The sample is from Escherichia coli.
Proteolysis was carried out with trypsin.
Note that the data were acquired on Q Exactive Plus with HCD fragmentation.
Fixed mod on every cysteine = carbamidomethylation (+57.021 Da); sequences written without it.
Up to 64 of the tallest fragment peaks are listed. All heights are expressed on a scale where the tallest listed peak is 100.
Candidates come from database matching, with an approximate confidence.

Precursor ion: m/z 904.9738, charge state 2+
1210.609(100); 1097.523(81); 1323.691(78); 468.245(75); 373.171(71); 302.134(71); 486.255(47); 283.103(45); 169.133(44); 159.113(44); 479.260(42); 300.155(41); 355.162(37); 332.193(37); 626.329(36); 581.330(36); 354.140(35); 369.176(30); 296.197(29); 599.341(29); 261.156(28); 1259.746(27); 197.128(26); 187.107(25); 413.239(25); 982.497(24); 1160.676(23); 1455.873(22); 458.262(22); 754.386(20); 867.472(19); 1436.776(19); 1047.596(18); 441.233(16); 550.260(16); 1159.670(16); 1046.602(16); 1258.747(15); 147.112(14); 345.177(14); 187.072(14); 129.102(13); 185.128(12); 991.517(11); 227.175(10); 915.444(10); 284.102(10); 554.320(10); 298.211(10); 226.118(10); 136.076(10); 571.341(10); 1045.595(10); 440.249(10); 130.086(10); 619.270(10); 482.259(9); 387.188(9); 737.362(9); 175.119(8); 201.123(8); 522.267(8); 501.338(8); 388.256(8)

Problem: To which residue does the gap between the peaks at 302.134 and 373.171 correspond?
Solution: Gap 71.037: alanine (A), residue mass 71.037.

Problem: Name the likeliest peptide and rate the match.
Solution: SVDALLIDDIQFFANK, confident

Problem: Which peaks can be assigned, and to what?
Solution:
129.102  y1-H2O
130.086  y1-NH3
147.112  y1
159.113  a2
185.128  AL internal
187.072  DA internal
187.107  b2
227.175  LL internal
261.156  y2
298.211  ALL internal
300.155  DAL internal
302.134  b3
332.193  y3
345.177  a4
355.162  b4-H2O
373.171  b4
413.239  DALL internal
458.262  a5
468.245  b5-H2O
479.260  y4
486.255  b5
571.341  a6
581.330  b6-H2O
599.341  b6
626.329  y5
737.362  y6-NH3
754.386  y6
867.472  y7
982.497  y8
1097.523  y9
1210.609  y10
1323.691  y11
1436.776  y12

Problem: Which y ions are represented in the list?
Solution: y1, y2, y3, y4, y5, y6, y7, y8, y9, y10, y11 and y12.

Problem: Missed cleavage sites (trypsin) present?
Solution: Missed cleavages: none.

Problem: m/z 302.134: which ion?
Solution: The ion observed at m/z 302.134 is b3. It represents the first 3 residues (SVD), charge 1+.

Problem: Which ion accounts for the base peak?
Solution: The peak at m/z 1210.609 comes from y10, that is, the last 10 residues (IDDIQFFANK), charge 1+.